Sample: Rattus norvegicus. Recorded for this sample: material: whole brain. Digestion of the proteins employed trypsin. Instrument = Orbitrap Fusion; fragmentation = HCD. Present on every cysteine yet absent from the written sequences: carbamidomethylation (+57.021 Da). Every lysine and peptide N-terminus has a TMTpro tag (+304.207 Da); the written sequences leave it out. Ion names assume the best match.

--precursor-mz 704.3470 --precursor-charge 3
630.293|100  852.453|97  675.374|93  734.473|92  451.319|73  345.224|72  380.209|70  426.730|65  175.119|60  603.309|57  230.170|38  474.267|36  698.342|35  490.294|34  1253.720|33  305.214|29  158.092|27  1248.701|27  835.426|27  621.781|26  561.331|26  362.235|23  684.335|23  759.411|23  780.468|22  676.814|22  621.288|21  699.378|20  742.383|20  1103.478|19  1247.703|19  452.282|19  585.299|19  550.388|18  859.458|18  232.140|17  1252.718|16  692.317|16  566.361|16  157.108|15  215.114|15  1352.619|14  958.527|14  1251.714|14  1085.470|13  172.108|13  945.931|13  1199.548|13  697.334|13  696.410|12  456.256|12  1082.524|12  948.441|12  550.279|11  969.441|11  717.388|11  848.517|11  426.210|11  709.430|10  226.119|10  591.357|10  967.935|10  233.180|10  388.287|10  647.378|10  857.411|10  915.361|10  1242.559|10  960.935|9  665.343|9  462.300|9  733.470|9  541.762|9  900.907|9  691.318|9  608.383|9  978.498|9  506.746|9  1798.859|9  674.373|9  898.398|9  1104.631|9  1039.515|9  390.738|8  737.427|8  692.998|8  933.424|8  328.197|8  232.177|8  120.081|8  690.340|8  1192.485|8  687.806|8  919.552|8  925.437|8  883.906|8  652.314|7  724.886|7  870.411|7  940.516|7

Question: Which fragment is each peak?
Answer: 175.119 y1; 232.140 y2; 345.224 y3; 474.267 y4; 603.309 y5; 759.411 y6; 380.209 y6++; 550.279 y9++; 630.293 y10++; 687.806 y11++; 452.282 b1; 608.383 b2; 737.427 b3; 852.453 b4; 426.730 b4++; 506.746 b5++; 1352.619 b8; 676.814 b8++; 883.906 b11++; 157.108 y1-H2O; 158.092 y1-NH3; 215.114 y2-NH3; 328.197 y3-NH3; 456.256 y4-H2O; 585.299 y5-H2O; 742.383 y6-NH3; 857.411 y7-NH3; 1082.524 y9-NH3; 541.762 y9-NH3++; 1242.559 y10-NH3; 621.288 y10-H2O++; 621.781 y10-NH3++; 591.357 b2-NH3; 835.426 b4-NH3; 709.430 a3; 698.342 prec-H2O+++; 226.119 internal-PQ; 120.081 imm. F; 305.214 intact tag

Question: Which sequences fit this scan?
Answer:
- FREDCPQDREELGR - confident, 99%

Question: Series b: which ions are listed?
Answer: b1, b2, b3, b4, b5, b8 and b11.

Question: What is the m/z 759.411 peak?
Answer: m/z 759.411 corresponds to y6, i.e. the last 6 residues (REELGR), charge 1+.